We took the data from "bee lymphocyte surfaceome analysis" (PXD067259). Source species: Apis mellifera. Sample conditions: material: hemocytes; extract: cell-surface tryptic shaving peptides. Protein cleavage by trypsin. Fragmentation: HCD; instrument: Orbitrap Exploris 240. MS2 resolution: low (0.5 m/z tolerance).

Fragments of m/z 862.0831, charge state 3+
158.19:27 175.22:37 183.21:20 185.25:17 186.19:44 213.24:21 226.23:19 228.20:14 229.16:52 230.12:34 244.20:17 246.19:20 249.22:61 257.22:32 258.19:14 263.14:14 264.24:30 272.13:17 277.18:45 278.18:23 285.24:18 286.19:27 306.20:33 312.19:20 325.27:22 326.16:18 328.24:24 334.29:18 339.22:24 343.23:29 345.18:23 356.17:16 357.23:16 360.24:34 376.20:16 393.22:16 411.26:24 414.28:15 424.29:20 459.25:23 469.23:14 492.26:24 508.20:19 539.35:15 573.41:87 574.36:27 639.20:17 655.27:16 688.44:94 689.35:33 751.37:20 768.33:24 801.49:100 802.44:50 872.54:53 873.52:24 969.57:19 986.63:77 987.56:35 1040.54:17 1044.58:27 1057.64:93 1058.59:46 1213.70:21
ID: IYNDDFFEVLDGVANALDNVNAR
Posterior probability: 99%
Theoretical neutral mass: 2583.2241 Da
Mass error: +1.3 ppm
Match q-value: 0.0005
Precursor neutral mass: 2583.227 Da
Annotated peaks:
158.19 27 y1-NH3
175.22 37 y1
183.21 20 unassigned
185.25 17 unassigned
186.19 44 unassigned
213.24 21 unassigned
226.23 19 unassigned
228.20 14 y2-H2O
229.16 52 unassigned
230.12 34 unassigned
244.20 17 unassigned
246.19 20 y2
249.22 61 a2
257.22 32 unassigned
258.19 14 unassigned
263.14 14 unassigned
264.24 30 unassigned
272.13 17 unassigned
277.18 45 b2
278.18 23 unassigned
285.24 18 unassigned
286.19 27 unassigned
306.20 33 unassigned
312.19 20 unassigned
325.27 22 unassigned
326.16 18 unassigned
328.24 24 unassigned
334.29 18 unassigned
339.22 24 unassigned
343.23 29 y3-NH3
345.18 23 unassigned
356.17 16 unassigned
357.23 16 unassigned
360.24 34 y3
376.20 16 unassigned
393.22 16 unassigned
411.26 24 unassigned
414.28 15 unassigned
424.29 20 unassigned
459.25 23 y4
469.23 14 unassigned
492.26 24 unassigned
508.20 19 unassigned
539.35 15 unassigned
573.41 87 y5
574.36 27 y5 13C
639.20 17 unassigned
655.27 16 unassigned
688.44 94 y6
689.35 33 y6 13C
751.37 20 b6-NH3
768.33 24 b6
801.49 100 y7
802.44 50 y7 13C
872.54 53 y8
873.52 24 y8 13C
969.57 19 y9-NH3
986.63 77 y9
987.56 35 y9 13C
1040.54 17 unassigned
1044.58 27 b8
1057.64 93 y10
1058.59 46 y10 13C
1213.70 21 y12